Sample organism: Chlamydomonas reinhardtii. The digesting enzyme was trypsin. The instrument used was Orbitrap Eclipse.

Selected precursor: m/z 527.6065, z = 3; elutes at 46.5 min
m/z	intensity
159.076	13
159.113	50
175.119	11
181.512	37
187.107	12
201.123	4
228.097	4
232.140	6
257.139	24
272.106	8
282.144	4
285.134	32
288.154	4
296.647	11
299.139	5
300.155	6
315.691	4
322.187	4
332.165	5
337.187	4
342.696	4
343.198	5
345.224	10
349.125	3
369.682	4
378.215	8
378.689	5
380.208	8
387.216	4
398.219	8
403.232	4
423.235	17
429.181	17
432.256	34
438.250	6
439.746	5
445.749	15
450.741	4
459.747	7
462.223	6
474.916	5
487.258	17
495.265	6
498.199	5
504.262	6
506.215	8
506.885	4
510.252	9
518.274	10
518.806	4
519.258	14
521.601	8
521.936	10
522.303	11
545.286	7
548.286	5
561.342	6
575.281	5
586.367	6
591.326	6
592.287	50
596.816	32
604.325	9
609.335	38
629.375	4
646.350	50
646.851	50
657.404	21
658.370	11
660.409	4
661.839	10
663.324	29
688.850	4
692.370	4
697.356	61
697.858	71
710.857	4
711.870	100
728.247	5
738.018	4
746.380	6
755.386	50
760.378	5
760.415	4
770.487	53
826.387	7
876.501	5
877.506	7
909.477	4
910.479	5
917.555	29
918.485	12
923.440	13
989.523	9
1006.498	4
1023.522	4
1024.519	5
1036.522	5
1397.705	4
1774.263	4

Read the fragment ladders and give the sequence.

Precursor m/z = 527.6065, charge = 3+, neutral mass = 1579.798 Da.

The y-ion series, read from the C-terminus, with a start of 19.018 (water plus a proton):
y1 175.119: +156.101 = R
y2 232.140: +57.021 = G
y3 345.224: +113.084 = L/I
y4 432.256: +87.032 = S
y5 592.287: +160.031 = C(+57.02)
y6 663.324: +71.037 = A
y7 826.387: +163.063 = Y
y8 923.440: +97.053 = P
y9 1036.522: +113.082 = L/I
Remaining mass between the last y ion and MH+: 544.28 = a stretch of undetermined residues

b fragments, read from the N-terminus, starting with one proton (1.007):
b2 159.076: +158.069 = a gap (could be A + S, or G + T, in either order)
b? 545.286: +386.210 = a stretch of undetermined residues
b? 658.370: +113.084 = L/I
b? 918.485: +260.115 = a gap (could be L/I + M(+15.99), or P + Y, in either order)
b? 989.523: +71.038 = A

Combined: <158.069><386.210>LPYAC(cam)SLGR. These steps give only the mass of each gap. Each L may be isoleucine.

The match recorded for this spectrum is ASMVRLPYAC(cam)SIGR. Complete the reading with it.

Gap 158.069 -> AS (158.069)
Gap 386.210 -> MVR (386.210)
Total: 1579.796 Da calculated, 1579.798 Da from the precursor.

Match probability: 0.99
Assigned peaks: 159.076 -> b(2) | 175.119 -> y(1) | 232.140 -> y(2) | 272.106 -> b(3)-H2O | 296.647 -> y(5)++ | 332.165 -> y(6)++ | 345.224 -> y(3) | 378.215 -> b(7)++ | 387.216 -> internal MVR | 432.256 -> y(4) | 450.741 -> b(8)-H2O++ | 459.747 -> b(8)++ | 462.223 -> y(8)++ | 474.916 -> y(12)+++ | 495.265 -> b(9)++ | 510.252 -> y(9)-NH3++ | 521.601 -> precursor-H2O+++ | 521.936 -> precursor-H2O+++ M+1 | 545.286 -> b(5) | 575.281 -> b(10)++ | 592.287 -> y(5) | 596.816 -> y(10)++ | 646.350 -> y(11)++ | 646.851 -> y(11)++ M+1 | 658.370 -> b(6) | 663.324 -> y(6) | 711.870 -> y(12)++ | 746.380 -> y(13)-H2O++ | 755.386 -> y(13)++ | 826.387 -> y(7) | 918.485 -> b(8) | 923.440 -> y(8) | 989.523 -> b(9) | 1036.522 -> y(9)